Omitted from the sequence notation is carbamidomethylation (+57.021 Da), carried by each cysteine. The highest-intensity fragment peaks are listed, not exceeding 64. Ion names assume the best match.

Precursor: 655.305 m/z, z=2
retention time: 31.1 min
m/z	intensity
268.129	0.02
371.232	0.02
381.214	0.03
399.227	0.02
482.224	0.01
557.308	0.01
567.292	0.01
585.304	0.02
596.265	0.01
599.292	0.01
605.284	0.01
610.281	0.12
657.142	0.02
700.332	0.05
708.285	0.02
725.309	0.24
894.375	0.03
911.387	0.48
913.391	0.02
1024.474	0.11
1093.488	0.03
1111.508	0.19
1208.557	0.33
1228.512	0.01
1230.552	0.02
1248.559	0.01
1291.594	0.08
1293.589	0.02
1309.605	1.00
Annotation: 482.224 -> y3, 610.281 -> y4, 725.309 -> y5, 911.387 -> y6, 1024.474 -> y7, 1111.508 -> y8, 1208.557 -> y9, 399.227 -> b4, 585.304 -> b5, 700.332 -> b6, 708.285 -> y5-NH3, 1093.488 -> y8-H2O, 596.265 -> y9-NH3 2+, 268.129 -> b3-H2O, 381.214 -> b4-H2O, 567.292 -> b5-H2O, 371.232 -> a4, 557.308 -> a5, 1309.605 -> precursor
ID: TPSIWDQFCR
Match confidence: almost certain
Mods: only the fixed ones
Calculated mass: 1308.5921 Da
Share of listed intensity explained: 92%
Cleavages seen: 7 of 9
Neutral mass: 1308.595 Da

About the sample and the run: Species: Phytophthora nicotianae. Experimental condition: material: zoospore flagella membrane fraction; time: zoospore stage; medium: V8 liquid medium, then 2% water agar for 7 days, zoospores released in water; extract: membrane-enriched (Mem-PER), SDS-PAGE gel band in-gel tryptic digest. Digested with trypsin. For these measurements the instrument was timsTOF Pro.